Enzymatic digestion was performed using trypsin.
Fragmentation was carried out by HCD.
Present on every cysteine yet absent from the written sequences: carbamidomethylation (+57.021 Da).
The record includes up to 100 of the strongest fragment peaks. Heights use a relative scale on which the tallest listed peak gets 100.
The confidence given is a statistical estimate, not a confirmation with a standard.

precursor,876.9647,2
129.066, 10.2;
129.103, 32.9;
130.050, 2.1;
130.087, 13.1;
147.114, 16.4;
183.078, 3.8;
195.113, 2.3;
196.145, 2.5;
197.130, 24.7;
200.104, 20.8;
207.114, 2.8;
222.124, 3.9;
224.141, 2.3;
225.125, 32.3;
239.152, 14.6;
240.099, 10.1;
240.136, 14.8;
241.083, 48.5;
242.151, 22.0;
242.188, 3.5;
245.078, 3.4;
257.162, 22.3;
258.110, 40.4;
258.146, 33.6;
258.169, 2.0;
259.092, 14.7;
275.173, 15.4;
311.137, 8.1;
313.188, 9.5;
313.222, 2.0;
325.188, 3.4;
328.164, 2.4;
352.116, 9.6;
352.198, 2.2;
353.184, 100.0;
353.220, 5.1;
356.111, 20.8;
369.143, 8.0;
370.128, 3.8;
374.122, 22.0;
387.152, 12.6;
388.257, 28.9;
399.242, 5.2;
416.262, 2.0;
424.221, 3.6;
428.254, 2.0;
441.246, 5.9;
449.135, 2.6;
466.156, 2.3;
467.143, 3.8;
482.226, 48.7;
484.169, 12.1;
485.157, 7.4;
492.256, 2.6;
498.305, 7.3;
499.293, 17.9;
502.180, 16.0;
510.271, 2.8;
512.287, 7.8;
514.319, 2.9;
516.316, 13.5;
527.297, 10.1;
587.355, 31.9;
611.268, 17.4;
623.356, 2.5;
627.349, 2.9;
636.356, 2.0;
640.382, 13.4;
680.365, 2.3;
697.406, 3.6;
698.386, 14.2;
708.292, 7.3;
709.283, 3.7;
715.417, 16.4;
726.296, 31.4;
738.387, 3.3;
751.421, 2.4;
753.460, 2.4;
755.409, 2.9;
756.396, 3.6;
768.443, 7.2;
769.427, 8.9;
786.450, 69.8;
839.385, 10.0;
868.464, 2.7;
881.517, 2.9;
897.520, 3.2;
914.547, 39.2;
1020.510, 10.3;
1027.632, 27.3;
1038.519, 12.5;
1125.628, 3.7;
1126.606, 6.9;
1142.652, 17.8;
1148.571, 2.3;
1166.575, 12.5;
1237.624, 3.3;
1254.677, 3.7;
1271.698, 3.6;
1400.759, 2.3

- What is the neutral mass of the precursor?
  1751.915 Da, the result of (m/z minus 1.00728) times 2.

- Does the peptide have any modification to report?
  Affirmative: cyclisation to pyroglutamate on the N-terminus.

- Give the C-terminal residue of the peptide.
  The residue is lysine (K).

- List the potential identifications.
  {"(pyro)-QLQEEDLKAQAQLQK": "99%"}

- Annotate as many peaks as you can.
  147.114 is y1, 275.173 is y2, 388.257 is y3, 516.316 is y4, 587.355 is y5, 715.417 is y6, 786.450 is y7, 914.547 is y8, 1027.632 is y9, 514.319 is y9++, 1142.652 is y10, 1271.698 is y11, 636.356 is y11++, 1400.759 is y12, 225.125 is b2, 353.184 is b3, 482.226 is b4, 611.268 is b5, 726.296 is b6, 839.385 is b7, 1038.519 is b9, 1166.575 is b10, 1237.624 is b11, 129.103 is y1-H2O, 130.087 is y1-NH3, 257.162 is y2-H2O, 258.146 is y2-NH3, 498.305 is y4-H2O, 499.293 is y4-NH3, 698.386 is y6-NH3, 769.427 is y7-NH3, 897.520 is y8-NH3, 1125.628 is y10-NH3, 1254.677 is y11-NH3, 627.349 is y11-H2O++, 756.396 is y13-NH3++, 207.114 is b2-H2O, 708.292 is b6-H2O, 1020.510 is b9-H2O, 1148.571 is b10-H2O, 197.130 is a2, 325.188 is a3, 200.104 is AQ internal, 240.099 is QE-H2O internal, 241.083 is EE-H2O internal, 242.151 is LQ internal, 242.188 is LK internal, 245.078 is ED internal, 258.110 is QE internal, 259.092 is EE internal, 313.188 is AQL internal, 328.164 is QAQ internal, 356.111 is EED-H2O internal, 369.143 is QEE-H2O internal, 374.122 is EED internal, 387.152 is QEE internal, 428.254 is DLKA internal, 441.246 is QAQL internal, 502.180 is QEED internal